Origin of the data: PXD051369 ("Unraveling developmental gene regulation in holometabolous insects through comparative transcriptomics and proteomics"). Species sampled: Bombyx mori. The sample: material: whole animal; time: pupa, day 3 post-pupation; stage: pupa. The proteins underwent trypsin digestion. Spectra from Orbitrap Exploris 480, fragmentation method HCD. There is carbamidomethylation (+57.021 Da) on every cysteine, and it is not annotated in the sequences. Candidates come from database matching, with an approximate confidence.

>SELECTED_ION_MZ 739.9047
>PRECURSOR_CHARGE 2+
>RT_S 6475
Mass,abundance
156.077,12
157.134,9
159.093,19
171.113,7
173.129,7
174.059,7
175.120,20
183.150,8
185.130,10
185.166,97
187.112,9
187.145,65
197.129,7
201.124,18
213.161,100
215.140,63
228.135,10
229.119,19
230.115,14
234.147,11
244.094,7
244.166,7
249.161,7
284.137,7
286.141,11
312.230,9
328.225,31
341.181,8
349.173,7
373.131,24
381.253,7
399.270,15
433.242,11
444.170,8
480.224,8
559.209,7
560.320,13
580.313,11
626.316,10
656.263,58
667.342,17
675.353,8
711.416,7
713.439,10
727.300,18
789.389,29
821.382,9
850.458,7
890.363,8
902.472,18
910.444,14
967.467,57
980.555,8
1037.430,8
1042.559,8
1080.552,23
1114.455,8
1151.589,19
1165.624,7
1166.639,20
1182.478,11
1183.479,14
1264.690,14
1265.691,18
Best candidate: TLLAIGGWSFGTQK - confident, 99%
Formula: C69H107N17O19
Calculated mass: 1477.7929 Da
Precursor error: +1.3 ppm
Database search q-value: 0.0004
Precursor neutral mass: 1477.795 Da
Order not fixed by the main ion series: T1-L2, G7-W8, G11-K14
What each peak is:
a2: 187.145
b2: 215.140
y9: 967.467
b3: 328.225
y10: 1080.552
y11: 1151.589
imm(W): 159.093
y6: 667.342
y8: 910.444
y5: 580.313
y4: 433.242
IGG internal: 228.135
b4-H2O: 381.253
b2-H2O: 197.129